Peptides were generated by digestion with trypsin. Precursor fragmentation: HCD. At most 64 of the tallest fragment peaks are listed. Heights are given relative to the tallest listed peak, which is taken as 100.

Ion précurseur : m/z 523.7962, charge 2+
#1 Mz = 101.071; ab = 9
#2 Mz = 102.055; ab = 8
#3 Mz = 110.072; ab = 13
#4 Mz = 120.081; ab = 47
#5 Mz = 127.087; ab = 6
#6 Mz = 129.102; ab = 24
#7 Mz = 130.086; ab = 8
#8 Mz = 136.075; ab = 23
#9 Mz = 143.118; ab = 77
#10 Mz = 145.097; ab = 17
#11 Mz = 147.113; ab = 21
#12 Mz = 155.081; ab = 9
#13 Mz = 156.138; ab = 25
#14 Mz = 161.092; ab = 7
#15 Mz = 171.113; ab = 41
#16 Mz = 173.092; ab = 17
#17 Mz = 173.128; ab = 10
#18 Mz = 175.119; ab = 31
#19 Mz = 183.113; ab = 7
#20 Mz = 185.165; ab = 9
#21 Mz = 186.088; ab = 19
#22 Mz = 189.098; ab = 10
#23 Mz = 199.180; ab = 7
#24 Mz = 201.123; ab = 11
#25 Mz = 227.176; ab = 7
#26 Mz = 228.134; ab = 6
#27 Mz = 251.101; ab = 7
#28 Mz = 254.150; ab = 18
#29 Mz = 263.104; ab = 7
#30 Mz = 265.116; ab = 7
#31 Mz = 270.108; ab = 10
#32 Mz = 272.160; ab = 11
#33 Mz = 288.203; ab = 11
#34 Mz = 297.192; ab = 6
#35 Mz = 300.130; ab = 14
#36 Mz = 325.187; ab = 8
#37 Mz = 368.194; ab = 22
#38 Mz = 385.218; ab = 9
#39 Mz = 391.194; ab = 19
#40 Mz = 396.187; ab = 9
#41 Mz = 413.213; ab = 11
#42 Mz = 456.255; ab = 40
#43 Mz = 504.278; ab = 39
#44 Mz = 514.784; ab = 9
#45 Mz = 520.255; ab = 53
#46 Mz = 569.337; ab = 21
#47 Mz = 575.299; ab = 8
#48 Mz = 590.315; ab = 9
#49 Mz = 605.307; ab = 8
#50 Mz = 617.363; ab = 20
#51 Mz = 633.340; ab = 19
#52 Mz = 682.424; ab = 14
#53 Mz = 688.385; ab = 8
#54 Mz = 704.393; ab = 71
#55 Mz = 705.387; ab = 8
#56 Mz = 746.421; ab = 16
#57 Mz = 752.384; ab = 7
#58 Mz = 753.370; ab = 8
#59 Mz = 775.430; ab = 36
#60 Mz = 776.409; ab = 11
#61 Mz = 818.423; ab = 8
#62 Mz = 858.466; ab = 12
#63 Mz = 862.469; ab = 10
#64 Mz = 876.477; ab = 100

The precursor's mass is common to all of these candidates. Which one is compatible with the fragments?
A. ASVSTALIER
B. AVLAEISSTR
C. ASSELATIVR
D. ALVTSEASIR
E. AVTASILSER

Chosen: E (AVTASILSER).

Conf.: confident
Peaks accounted for:
102.055 → immonium E
143.118 → a2
145.097 → internal TA-CO
155.081 → internal TA-H2O
171.113 → b2
173.092 → internal TA
173.128 → internal VT-CO
175.119 → y1
183.113 → internal VT-H2O
199.180 → internal IL-CO
201.123 → internal VT
227.176 → internal IL
254.150 → b3-H2O
272.160 → b3
325.187 → b4-H2O
391.194 → y3
504.278 → y4
617.363 → y5
704.393 → y6
775.430 → y7
858.466 → y8-H2O
876.477 → y8